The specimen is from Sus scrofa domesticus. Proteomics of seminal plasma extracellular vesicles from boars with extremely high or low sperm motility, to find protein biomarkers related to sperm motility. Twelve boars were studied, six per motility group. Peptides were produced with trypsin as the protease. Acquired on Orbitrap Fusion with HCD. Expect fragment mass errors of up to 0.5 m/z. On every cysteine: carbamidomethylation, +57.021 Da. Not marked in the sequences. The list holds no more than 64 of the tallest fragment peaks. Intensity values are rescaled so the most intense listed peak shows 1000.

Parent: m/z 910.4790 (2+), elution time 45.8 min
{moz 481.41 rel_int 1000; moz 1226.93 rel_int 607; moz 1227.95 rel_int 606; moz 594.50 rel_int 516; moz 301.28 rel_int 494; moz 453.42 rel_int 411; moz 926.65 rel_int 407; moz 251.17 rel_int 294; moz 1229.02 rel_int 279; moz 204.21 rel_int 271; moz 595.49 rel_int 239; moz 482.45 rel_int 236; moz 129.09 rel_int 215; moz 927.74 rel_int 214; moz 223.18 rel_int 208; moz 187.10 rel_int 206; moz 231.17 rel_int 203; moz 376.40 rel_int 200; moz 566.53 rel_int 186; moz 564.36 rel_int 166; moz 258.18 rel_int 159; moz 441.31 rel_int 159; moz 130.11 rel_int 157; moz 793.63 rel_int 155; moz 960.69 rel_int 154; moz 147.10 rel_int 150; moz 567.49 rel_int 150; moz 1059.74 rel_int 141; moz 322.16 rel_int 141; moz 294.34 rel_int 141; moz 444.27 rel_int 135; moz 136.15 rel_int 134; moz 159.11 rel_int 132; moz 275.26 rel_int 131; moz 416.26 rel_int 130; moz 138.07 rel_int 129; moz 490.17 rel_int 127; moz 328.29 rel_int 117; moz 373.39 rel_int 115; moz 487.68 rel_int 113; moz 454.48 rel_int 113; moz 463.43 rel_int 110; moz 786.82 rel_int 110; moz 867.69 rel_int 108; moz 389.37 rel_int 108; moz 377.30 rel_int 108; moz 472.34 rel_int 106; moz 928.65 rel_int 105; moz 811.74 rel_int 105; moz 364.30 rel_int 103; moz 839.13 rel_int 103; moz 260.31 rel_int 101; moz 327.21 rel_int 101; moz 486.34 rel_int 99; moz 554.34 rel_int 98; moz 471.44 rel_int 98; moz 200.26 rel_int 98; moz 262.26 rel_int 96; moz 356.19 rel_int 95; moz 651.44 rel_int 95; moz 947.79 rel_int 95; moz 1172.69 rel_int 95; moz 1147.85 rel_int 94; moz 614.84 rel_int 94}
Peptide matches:
- TELHIPDLDLKEDPGK [0.99]
Mods: none
Calculated mass: 1818.9363 Da
Precursor error: +3.9 ppm
Explained intensity: 38%
Bond coverage: 8 of 15
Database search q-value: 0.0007
Source protein: Basigin (BSG, A0A0B8RT65)
Position in protein: 167-182
Species: Sus scrofa
Precursor neutral mass: 1818.943 Da
Peak labels: 147.10 y1 +K | 204.21 y2 +G | 301.28 y3 +P | 416.26 y4 +D | 1226.93 y11 | 231.17 b2 +TE | 481.41 b4 +LH | 594.50 b5 +I | 1147.85 b10 | 463.43 b4-H2O | 453.42 a4 | 566.53 a5 | 482.45 b4 13C | 595.49 b5 13C